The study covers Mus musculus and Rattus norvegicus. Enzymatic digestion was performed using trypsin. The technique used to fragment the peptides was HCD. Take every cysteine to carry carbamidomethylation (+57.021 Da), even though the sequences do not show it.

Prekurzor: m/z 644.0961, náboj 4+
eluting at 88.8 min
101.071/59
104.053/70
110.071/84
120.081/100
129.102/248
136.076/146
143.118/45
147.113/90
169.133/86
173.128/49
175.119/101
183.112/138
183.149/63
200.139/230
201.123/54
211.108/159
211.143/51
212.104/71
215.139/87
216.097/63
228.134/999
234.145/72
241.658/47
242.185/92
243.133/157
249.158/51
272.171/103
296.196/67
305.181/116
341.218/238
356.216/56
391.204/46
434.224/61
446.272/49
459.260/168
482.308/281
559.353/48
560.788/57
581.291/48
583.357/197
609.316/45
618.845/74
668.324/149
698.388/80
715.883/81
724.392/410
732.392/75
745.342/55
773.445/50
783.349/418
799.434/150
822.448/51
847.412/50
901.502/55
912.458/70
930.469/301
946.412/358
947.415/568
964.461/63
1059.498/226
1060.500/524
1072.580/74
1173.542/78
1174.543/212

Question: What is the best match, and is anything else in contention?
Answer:
  LELKPIDKSPDPNPVMTDTPIPR (confidence 0.99)

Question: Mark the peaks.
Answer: 104.053 -> imm M; 175.119 -> y1+; 215.139 -> a2+; 234.145 -> b4-NH3++; 241.658 -> y4++; 243.133 -> b2+; 272.171 -> y2+; 356.216 -> b3+; 482.308 -> y4+; 583.357 -> y5+; 618.845 -> b11++; 698.388 -> y6+; 715.883 -> b13-NH3++; 724.392 -> b13++; 799.434 -> y7+; 822.448 -> b15++; 912.458 -> y8-H2O+; 930.469 -> y8+
Likely co-fragmented peptide: INLYDSFEASK [z=2] - 147.113 -> y1+; 228.134 -> b2+; 305.181 -> y3+; 341.218 -> b3+; 434.224 -> y4+; 581.291 -> y5+; 668.324 -> y6+; 783.349 -> y7+; 946.412 -> y8+; 1059.498 -> y9+; 1173.542 -> y10+